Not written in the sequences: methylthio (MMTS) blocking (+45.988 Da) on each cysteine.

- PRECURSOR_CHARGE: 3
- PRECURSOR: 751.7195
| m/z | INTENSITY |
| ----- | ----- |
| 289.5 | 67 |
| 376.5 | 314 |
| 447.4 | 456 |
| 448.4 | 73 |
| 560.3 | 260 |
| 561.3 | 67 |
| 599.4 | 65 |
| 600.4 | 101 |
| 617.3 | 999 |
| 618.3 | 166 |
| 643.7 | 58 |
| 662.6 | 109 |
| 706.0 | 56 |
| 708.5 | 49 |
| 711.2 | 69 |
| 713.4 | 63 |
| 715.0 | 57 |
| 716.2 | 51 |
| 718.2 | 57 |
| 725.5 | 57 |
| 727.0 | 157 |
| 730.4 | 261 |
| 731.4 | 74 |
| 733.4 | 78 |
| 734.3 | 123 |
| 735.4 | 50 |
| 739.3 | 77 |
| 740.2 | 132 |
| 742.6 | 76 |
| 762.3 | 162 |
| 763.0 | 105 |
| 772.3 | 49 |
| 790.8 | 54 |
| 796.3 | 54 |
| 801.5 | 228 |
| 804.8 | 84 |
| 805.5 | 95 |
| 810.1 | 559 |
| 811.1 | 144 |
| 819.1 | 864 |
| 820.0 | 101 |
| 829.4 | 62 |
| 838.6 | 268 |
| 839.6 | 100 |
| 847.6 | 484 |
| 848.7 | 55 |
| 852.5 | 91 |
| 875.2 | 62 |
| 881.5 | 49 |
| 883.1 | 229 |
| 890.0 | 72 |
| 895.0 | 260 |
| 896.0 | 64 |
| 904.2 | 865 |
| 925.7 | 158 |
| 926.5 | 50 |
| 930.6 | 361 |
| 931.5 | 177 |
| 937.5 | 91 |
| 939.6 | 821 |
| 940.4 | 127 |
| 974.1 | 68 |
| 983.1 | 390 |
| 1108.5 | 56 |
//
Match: ATNSIHSLIEQEEALGIASNR
How sure: near certain
Next best: -
Modified residues: none
Elemental formula: C94H157N29O35
Precursor mass error: -1.3 ppm
Intensity explained: 71%
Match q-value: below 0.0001
Protein match: palmitoyl-protein hydrolase (BEMITA_LOCUS916, A0A9N9ZZL9)
Residues: 86-106
Organism: Bemisia tabaci
Observed mass: 2252.137 Da
What each peak is: 447.4 is y4+, 448.4 is y4+ isotope, 560.3 is y5+, 561.3 is y5+ isotope, 599.4 is y6-H2O+, 600.4 is y6-NH3+, 617.3 is y6+, 618.3 is y6+ isotope, 662.6 is b12++, 711.2 is b7+, 713.4 is y7-NH3+, 727.0 is b13++, 730.4 is y7+, 731.4 is y7+ isotope, 762.3 is b14++, 801.5 is y8+, 810.1 is b15-H2O++, 819.1 is b15++, 838.6 is b16-H2O++, 847.6 is b16++, 895.0 is b17-H2O++, 904.2 is b17++, 930.6 is y9+ or b18-H2O++, 937.5 is b9+, 939.6 is b18++, 974.1 is b19-H2O++, 983.1 is b19++

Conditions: In terms of species, the sample is from Bemisia tabaci. Sample conditions: material: whole adult insects; medium: cotton seedlings. Cleavage enzyme: trypsin. Which instrument? LTQ Orbitrap Velos. Expect fragment mass errors of up to 0.5 m/z.